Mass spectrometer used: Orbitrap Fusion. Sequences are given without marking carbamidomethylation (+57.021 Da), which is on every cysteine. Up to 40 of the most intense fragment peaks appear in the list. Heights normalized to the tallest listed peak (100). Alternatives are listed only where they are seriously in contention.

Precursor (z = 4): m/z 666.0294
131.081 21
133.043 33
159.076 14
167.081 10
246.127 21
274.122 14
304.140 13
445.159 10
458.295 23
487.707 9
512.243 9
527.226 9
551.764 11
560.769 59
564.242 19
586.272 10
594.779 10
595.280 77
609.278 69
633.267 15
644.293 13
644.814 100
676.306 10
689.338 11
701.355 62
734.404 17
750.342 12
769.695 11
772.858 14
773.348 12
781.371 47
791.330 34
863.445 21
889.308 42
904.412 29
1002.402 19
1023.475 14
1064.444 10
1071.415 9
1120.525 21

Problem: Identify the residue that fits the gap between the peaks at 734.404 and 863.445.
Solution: The two peaks differ by 129.041; this matches glutamate (E), residue mass 129.043.

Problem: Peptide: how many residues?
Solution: Residues: 21.

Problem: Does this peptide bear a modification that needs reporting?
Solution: Yes, the peptide is modified: phosphorylation on S3, phosphorylation on S13, a heavy SILAC label on R20 and a heavy SILAC label on K21.

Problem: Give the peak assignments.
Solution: y10-H3PO4++ at 644.814, y9-H3PO4++ at 595.280, y11-H3PO4++ at 701.355, y8++ at 560.769, y12-H3PO4++ at 781.371, b8 at 889.308, b8-H3PO4 at 791.330, imm. C(cam) at 133.043, b9-H3PO4 at 904.412, y3 at 458.295, a2 at 131.081, y6 at 863.445, y8 at 1120.525, internal LC-CO at 246.127, b9 at 1002.402, internal PHDVD at 564.242, y5 at 734.404, y7 at 1023.475, b2 at 159.076, internal LC at 274.122, y11++ at 750.342, y8-H2O++ at 551.764, b8++ at 445.159, b7-H3PO4 at 676.306, b10-H3PO4 at 1064.444, y7++ at 512.243

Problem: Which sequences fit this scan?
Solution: SAS[+79.9663]PHDVDLCLVS[+79.9663]PCEFEHR[+10.0083]K[+8.0142] (highly likely); alternatively S[+79.9663]ASPHDVDLCLVS[+79.9663]PCEFEHR[+10.0083]K[+8.0142] (less likely)
The site of the modification is ambiguous.

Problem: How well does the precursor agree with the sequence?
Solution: The deviation from the calculated m/z of 666.0303 is -1.3 ppm.